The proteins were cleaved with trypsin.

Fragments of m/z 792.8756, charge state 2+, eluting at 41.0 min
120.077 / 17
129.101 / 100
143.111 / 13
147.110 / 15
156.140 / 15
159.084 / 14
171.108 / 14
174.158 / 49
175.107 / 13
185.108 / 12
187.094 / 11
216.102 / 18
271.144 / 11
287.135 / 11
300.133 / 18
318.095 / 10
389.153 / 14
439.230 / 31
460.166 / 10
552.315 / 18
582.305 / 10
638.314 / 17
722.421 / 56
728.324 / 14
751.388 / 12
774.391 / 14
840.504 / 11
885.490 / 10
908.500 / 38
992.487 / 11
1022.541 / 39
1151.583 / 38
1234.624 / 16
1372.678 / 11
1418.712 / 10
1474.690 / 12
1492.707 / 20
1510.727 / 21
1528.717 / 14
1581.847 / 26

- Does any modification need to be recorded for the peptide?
  Yes, namely oxidation on M5.

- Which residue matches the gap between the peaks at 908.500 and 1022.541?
  Measured gap 114.041 versus residue mass 114.043: a match to asparagine (N).

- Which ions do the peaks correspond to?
  b4+ = 287.135; y3+ = 439.230; y4+ = 552.315; y6+ = 722.421; y7+ = 908.500; y8+ = 1022.541; y9+ = 1151.583; y10-CH4SO+ = 1234.624

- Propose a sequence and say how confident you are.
  SAGAM[+15.9949]ENWGLITYR
Assignment confidence: 0.99
Competing matches: none found

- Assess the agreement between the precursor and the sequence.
  The theoretical value, m/z 792.8774, yields a relative error of -2.3 ppm.

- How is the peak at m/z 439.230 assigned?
  The annotation at m/z 439.230 is y3+, which stands for the last 3 residues (TYR), charge 1+.